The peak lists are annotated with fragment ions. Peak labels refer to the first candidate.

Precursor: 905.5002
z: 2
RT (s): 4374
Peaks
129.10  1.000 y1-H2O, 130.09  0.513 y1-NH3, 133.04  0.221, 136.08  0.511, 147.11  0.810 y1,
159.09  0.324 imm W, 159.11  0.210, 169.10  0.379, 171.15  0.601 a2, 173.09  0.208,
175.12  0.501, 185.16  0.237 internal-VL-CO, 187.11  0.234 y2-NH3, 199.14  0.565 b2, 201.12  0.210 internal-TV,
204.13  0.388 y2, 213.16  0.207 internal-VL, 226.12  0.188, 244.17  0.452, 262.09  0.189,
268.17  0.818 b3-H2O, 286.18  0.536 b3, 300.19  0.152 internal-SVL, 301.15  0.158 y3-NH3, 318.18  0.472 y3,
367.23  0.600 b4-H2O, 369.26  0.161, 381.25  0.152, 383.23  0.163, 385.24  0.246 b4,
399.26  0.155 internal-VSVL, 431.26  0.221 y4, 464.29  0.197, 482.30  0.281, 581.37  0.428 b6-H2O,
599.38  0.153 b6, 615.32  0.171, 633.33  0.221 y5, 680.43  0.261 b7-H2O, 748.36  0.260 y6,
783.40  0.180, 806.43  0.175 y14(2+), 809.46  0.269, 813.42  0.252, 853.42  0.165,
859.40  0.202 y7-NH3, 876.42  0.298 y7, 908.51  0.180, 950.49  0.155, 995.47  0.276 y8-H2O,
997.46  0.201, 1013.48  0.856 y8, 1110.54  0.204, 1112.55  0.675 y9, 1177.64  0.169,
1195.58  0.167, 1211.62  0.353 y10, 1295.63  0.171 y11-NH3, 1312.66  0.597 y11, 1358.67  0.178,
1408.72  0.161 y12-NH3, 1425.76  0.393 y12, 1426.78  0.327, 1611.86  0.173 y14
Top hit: VVSVLTVVHQDW[+15.9949]LNGK
Posterior probability: 90%
Mods: oxidation on W12; Chemical formula: C82H132N22O24; Monoisotopic mass: 1808.9785 Da; Error: +4.1 ppm; Backbone bonds with an ion: 14 of 15; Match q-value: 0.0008; Taxon: Homo sapiens; Measured neutral mass: 1808.986 Da

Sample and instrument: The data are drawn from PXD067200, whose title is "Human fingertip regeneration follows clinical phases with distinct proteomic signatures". Taxon: Homo sapiens. Wound fluid proteins separated by gel; gel regions excised, reduced, alkylated, in-gel trypsin digested; retention time peptide standards spiked; nano-LC with trap column, 90 min gradient; Q Exactive HF data-dependent acquisition, label-free. The peptides come from proteins digested with trypsin. Instrument = Q Exactive HF.